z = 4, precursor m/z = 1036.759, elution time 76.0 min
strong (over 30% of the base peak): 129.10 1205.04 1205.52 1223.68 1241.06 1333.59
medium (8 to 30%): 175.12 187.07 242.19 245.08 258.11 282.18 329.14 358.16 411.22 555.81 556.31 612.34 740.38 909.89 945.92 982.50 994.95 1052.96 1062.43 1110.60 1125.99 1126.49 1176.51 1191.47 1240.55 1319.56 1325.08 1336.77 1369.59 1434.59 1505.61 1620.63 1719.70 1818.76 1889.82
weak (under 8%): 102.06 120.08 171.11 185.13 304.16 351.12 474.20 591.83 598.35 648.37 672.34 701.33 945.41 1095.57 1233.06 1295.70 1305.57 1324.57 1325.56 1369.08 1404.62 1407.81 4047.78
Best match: LKPALETLDELLAAGEAGTFDVAVVDADKENC(cam)SAYYER
Estimated confidence: 99%
Share of listed intensity explained: 68% | Bonds covered: 23 of 37 | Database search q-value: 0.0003 | Protein's organism: Homo sapiens | Observed mass: 4143.007 Da
Peak assignments: imm(E) at 102.06, imm(F) at 120.08, internal VA at 171.11, y1 at 175.12, internal AL at 185.13, internal GE at 187.07, b2 at 242.19, internal DE at 245.08, internal AGE at 258.11, internal PAL at 282.18, y2 at 304.16, internal AAGE at 329.14, internal LDE at 358.16, internal PALE at 411.22, b10++ at 555.81, b10++ isotope at 556.31, b11++ at 612.34, y5 at 701.33, y15++ at 909.89, y16++ at 945.41, y17++ at 994.95, y8 at 1062.43, b10 at 1110.60, y19++ at 1125.99, y19++ isotope at 1126.49, y20++ at 1176.51, y9 at 1191.47, y21++ at 1205.04, b11 at 1223.68, y22++ at 1240.55, y22++ isotope at 1241.06, y10 at 1319.56, y24-H2O++ at 1324.57, y24-NH3++ at 1325.08, y24++ at 1333.59, b12 at 1336.77, y25++ at 1369.08, y26++ at 1404.62, b13 at 1407.81, y11 at 1434.59, y12 at 1505.61, y13 at 1620.63, y14 at 1719.70, y15 at 1818.76, y16 at 1889.82

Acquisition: Sample from Homo sapiens. The sample: run type: fraction series; material: kidney cortex biopsy, pooled; fraction: gel slice 18. Protease for the digest: trypsin. What were the spectra measured on? Q Exactive HF.